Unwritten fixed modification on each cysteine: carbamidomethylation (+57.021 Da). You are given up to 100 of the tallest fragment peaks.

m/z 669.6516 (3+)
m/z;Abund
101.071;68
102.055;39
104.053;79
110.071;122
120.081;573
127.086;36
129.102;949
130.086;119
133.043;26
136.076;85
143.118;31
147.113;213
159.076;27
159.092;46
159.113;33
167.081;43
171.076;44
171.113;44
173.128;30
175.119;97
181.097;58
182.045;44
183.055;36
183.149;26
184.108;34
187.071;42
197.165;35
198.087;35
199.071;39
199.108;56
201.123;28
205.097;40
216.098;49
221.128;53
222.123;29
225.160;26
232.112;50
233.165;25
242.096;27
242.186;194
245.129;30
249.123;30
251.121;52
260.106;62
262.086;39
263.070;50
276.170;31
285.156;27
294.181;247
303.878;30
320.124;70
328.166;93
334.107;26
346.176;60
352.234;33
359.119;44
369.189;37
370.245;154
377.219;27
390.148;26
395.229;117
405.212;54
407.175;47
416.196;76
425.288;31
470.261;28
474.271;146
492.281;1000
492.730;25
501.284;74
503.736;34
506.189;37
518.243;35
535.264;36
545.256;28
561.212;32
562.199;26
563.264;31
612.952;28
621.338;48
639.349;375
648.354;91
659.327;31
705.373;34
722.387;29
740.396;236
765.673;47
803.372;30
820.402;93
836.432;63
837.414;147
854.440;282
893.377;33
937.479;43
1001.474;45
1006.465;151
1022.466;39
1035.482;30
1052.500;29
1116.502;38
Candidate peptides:
1) LKQMFGN(deam)ADM(ox)NTFPTFK 99%
Modifications: deamidation on N7 and oxidation on M10
Calculated mass: 2005.9278 Da
Precursor mass error: +2.6 ppm
Explained intensity: 80%
Protein: ATP synthase peripheral stalk subunit F6, mitochondrial (ATP5PF, P18859)
Residues: 78-94
Measured neutral mass: 2005.933 Da
Order taken from the database: L1-K2
Interpreted peaks: 147.11 -> y1 | 294.18 -> y2 | 395.23 -> y3 | 492.28 -> y4 | 639.35 -> y5 | 740.40 -> y6 | 854.44 -> y7 | 1001.47 -> y8 | 1116.50 -> y9 | 242.19 -> b2 | 370.25 -> b3 | 501.28 -> b4 | 648.35 -> b5 | 705.37 -> b6 | 820.40 -> b7 | 1006.47 -> b9 | 503.74 -> b9++ | 129.10 -> y1-H2O | 130.09 -> y1-NH3 | 276.17 -> y2-H2O | 377.22 -> y3-H2O | 474.27 -> y4-H2O | 621.34 -> y5-H2O | 722.39 -> y6-H2O | 836.43 -> y7-H2O | 837.41 -> y7-NH3 | 937.48 -> y8-CH4SO | 492.73 -> y8-NH3++ | 1052.50 -> y9-CH4SO | 225.16 -> b2-NH3 | 352.23 -> b3-H2O | 803.37 -> b7-NH3 | 159.08 -> internal-N(deam)A-CO | 171.11 -> internal-PT-CO | 181.10 -> internal-PT-H2O | 187.07 -> internal-N(deam)A | 198.09 -> internal-NT-H2O | 199.11 -> internal-PT | 205.10 -> internal-FG | 216.10 -> internal-NT | 221.13 -> internal-TF-CO | 232.11 -> internal-QM-CO | 245.13 -> internal-FP | 249.12 -> internal-TF | 260.11 -> internal-QM | 262.09 -> internal-M(ox)N | 263.07 -> internal-DM(ox) | 320.12 -> internal-FGN(deam) | 328.17 -> internal-TFP-H2O | 334.11 -> internal-ADM(ox) | 346.18 -> internal-TFP | 359.12 -> internal-GN(deam)AD | 407.18 -> internal-QMF | 101.07 -> Imm-Q | 104.05 -> Imm-M | 120.08 -> Imm-F

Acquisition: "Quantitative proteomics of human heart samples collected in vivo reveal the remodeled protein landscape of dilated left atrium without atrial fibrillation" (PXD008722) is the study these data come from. The sample is from Homo sapiens. Conditions of this sample: material: right atrium biopsy; clinical group: mitral valve regurgitation; fraction: 5. The peptides come from proteins digested with trypsin. Data were collected with HCD fragmentation on Q Exactive.